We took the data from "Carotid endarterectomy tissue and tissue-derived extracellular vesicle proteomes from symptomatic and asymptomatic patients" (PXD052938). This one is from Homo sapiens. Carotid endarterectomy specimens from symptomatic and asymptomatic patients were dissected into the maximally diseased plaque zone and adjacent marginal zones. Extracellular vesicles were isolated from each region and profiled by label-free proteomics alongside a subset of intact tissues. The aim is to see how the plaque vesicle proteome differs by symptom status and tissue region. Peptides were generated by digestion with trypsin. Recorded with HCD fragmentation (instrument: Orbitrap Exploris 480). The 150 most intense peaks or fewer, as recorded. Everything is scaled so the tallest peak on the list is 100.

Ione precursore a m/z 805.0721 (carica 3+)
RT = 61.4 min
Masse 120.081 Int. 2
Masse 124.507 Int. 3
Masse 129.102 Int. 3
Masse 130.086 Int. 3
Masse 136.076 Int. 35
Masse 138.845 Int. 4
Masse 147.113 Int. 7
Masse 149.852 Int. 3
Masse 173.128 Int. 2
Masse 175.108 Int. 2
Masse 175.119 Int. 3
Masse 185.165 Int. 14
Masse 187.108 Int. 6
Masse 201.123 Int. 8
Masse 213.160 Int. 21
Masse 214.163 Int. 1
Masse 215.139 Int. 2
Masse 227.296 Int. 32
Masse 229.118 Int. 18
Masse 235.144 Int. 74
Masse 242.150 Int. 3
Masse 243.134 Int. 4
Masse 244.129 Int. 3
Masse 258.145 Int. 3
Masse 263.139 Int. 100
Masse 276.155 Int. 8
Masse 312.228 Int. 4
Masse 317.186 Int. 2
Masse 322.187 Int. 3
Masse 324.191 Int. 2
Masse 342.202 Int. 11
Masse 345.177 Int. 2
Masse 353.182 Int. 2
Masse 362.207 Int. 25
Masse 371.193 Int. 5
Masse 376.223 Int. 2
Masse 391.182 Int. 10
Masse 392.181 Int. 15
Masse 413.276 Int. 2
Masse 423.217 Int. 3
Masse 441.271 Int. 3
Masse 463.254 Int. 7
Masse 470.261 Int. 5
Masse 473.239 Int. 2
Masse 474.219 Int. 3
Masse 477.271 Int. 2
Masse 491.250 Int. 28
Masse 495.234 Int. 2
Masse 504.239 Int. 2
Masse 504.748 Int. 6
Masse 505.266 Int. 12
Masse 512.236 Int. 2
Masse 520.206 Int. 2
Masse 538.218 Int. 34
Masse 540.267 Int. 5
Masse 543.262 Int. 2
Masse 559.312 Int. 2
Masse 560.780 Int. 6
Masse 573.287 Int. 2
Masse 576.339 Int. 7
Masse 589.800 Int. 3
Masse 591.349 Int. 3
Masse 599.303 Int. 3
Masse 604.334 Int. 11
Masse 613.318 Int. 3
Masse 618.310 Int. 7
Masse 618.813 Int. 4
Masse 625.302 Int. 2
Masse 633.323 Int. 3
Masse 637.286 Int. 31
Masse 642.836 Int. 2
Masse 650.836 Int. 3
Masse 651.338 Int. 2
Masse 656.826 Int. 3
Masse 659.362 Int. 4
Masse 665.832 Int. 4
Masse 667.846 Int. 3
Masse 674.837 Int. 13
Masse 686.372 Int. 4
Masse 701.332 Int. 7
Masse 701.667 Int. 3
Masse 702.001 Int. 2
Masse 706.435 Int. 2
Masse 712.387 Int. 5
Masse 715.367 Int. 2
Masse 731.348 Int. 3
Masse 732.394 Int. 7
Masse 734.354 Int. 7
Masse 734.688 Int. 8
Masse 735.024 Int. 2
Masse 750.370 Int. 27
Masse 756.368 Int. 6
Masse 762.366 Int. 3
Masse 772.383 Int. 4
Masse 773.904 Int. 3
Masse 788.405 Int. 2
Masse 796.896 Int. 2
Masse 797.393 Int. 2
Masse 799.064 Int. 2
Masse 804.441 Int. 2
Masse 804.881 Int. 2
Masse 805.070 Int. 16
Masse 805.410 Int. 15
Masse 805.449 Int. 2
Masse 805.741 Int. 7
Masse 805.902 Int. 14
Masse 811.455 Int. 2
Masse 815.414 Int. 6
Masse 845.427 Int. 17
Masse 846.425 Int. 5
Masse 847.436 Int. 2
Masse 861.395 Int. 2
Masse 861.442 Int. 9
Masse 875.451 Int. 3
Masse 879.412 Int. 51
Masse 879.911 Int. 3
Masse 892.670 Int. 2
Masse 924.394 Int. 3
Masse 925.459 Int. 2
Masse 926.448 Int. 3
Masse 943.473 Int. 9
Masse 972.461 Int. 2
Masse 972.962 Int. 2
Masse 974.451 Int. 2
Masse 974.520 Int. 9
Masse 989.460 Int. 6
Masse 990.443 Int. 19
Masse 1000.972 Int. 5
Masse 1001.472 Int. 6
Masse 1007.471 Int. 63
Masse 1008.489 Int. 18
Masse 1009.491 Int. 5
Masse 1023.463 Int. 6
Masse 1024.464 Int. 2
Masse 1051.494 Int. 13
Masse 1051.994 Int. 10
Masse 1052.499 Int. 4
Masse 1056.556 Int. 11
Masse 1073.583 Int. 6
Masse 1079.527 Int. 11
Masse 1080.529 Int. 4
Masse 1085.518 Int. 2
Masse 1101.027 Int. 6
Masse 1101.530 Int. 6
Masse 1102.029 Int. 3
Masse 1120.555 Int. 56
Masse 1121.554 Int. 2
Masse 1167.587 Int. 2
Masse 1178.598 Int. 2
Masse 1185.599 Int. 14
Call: VLVTGK(cm)TAEYDVAYGESHLFR [moderate, 75%]; none of these [very low, 25%]
Observed mass: 2412.194 Da
Marked peaks:
* 175.119 = y1
* 322.187 = y2
* 659.362 = y5
* 788.405 = y6
* 845.427 = y7
* 423.217 = y7++
* 1008.489 = y8
* 504.748 = y8++
* 1079.527 = y9
* 540.267 = y9++
* 1178.598 = y10
* 589.800 = y10++
* 879.412 = y15++
* 972.461 = y16++
* 1000.972 = y17++
* 1051.494 = y18++
* 701.332 = y18+++
* 1101.027 = y19++
* 734.354 = y19+++
* 213.160 = b2
* 312.228 = b3
* 413.276 = b4
* 618.310 = b11++
* 667.846 = b12++
* 811.455 = b8-NH3
* 470.261 = b9-H2O++
* 185.165 = a2
* 799.064 = p-H2O+++
* 805.070 = p+++
* 258.145 = internal VTG
* 345.177 = internal TGK(cm)
* 120.081 = imm F
* 136.076 = imm Y
* 214.163 = b2 iso1
* 618.813 = b11++ iso1
* 701.667 = y18+++ iso1
* 702.001 = y18+++ iso2
* 734.688 = y19+++ iso1
* 735.024 = y19+++ iso2
* 805.410 = p+++ iso1
* 805.741 = p+++ iso2
* 846.425 = y7 iso1
* 879.911 = y15++ iso1
* 972.962 = y16++ iso1
* 1001.472 = y17++ iso1
* 1009.491 = y8 iso1
* 1051.994 = y18++ iso1
* 1052.499 = y18++ iso2
* 1080.529 = y9 iso1
* 1101.530 = y19++ iso1
* 1102.029 = y19++ iso2